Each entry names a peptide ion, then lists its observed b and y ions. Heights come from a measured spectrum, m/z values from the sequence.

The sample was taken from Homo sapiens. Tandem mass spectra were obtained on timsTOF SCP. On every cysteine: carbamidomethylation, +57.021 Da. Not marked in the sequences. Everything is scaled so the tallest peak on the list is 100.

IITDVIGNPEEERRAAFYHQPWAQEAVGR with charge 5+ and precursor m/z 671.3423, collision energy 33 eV
227.175 (87) b2+
331.209 (57) y3+
507.262 (100) y9++
531.289 (56) y5+
655.403 (35) b6+
659.347 (47) y6+
730.384 (87) y7+
830.405 (63) y14++
882.966 (68) b16++
916.464 (33) y8+
1013.516 (46) y9+
1022.025 (55) y17++